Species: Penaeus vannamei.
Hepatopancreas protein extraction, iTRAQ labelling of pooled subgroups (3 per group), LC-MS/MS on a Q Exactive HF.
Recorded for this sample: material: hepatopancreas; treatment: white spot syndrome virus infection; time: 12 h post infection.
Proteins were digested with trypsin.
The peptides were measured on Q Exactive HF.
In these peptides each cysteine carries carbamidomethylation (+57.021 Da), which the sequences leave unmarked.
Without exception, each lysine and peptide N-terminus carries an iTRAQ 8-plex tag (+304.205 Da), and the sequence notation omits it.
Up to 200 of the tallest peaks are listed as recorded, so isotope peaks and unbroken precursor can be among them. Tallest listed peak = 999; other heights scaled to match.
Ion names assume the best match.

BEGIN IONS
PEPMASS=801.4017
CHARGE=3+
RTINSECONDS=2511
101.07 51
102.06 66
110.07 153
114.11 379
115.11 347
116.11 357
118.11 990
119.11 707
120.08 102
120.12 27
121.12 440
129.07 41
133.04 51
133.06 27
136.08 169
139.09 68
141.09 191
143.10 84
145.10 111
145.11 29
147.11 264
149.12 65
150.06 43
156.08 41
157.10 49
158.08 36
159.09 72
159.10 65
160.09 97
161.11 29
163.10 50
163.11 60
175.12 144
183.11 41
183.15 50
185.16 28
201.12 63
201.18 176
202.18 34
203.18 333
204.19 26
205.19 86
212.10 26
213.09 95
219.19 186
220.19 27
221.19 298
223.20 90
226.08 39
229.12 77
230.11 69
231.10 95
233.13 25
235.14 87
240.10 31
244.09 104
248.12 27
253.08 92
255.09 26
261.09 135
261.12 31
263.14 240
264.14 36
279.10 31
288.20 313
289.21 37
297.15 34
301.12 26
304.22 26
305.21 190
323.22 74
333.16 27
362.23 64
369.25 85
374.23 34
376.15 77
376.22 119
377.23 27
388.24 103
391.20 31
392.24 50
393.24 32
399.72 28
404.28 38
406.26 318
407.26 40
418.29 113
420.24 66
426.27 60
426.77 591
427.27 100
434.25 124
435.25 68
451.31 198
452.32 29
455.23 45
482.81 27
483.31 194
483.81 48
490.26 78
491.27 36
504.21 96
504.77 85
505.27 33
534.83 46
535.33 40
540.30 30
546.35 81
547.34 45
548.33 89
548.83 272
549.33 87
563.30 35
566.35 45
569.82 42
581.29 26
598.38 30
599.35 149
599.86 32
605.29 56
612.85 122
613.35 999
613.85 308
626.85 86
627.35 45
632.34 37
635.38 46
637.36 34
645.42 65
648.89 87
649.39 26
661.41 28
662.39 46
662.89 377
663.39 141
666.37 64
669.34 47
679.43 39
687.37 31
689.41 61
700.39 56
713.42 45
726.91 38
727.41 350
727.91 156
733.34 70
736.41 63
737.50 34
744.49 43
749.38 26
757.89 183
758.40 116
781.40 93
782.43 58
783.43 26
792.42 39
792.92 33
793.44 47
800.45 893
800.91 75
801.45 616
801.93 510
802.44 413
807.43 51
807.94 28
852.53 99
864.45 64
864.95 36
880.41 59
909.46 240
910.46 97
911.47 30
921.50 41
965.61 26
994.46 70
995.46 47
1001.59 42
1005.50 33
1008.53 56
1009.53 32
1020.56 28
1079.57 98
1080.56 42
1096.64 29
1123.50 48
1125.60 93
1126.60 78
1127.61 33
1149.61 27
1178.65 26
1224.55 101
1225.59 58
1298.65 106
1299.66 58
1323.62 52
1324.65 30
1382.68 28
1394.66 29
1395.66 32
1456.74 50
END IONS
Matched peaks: {"175.12": "y1", "288.20": "y2", "490.26": "y4", "605.29": "y5", "733.34": "y6", "880.41": "y7", "994.46": "y8", "1123.50": "y9", "1224.55": "y10", "1323.62": "y11", "1394.66": "y12", "406.26": "b1", "666.37": "b3", "781.40": "b4", "909.46": "b5", "1008.53": "b6", "1079.57": "b7", "1178.65": "b8", "101.07": "imm(Q)", "102.06": "imm(E)", "136.08": "imm(Y)", "114.11": "reporter ion", "115.11": "reporter ion", "116.11": "reporter ion", "118.11": "reporter ion", "119.11": "reporter ion", "120.12": "reporter ion", "121.12": "reporter ion", "289.21": "y2 isotope", "407.26": "b1 isotope", "491.27": "y4 isotope", "910.46": "b5 isotope", "995.46": "y8 isotope", "1009.53": "b6 isotope", "1080.56": "b7 isotope", "1395.66": "y12 isotope"}
Possible peptides:
- TPYDQVAVTENFQDSDIR (0.99)
PTMs: only the fixed ones | Calculated mass: 2401.1704 Da | Mass error: +5.3 ppm | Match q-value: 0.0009 | Protein match: VWFA domain-containing protein (C7M84_015309, A0A423SR00) | Protein positions: 97-114 | Taxon: Penaeus vannamei | Neutral mass: 2401.183 Da